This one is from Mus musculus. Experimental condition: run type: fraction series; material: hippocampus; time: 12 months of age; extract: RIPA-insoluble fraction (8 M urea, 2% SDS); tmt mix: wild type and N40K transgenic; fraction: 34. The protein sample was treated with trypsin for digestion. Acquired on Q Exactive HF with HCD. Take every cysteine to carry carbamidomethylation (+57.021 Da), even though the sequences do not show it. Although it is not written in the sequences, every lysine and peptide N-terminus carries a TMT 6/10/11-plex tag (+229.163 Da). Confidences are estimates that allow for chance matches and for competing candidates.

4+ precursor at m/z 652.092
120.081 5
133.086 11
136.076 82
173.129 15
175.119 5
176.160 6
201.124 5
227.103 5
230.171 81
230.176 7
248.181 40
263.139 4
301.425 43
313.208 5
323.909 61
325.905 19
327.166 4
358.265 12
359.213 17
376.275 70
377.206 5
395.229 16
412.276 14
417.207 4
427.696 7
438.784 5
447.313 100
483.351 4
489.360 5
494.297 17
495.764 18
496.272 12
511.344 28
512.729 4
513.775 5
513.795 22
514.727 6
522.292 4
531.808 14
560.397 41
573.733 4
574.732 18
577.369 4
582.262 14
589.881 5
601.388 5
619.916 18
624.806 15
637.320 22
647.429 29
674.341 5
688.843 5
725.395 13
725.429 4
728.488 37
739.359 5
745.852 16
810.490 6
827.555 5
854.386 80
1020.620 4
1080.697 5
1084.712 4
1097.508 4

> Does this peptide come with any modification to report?
Yes; oxidation on M8.

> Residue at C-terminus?
Lysine (K)

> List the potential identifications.
EHENDPEM[+15.9949]LVDLQYSLAK
How sure: good

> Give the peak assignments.
376.28 [y(1)]; 447.31 [y(2)]; 560.40 [y(3)]; 647.43 [y(4)]; 810.49 [y(5)]; 359.21 [b(1)]; 496.27 [b(2)]; 739.36 [b(4)]; 854.39 [b(5)]; 427.70 [b(5)++]; 358.27 [y(1)-H2O]; 136.08 [imm Y]; 230.17 [tag ion]

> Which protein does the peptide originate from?
Dedicator of cytokinesis protein 9 (Dock9, Q8BIK4), residues 1597 to 1614.

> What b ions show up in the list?
b1, b2, b4 and b5.

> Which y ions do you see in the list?
y1, y2, y3, y4 and y5.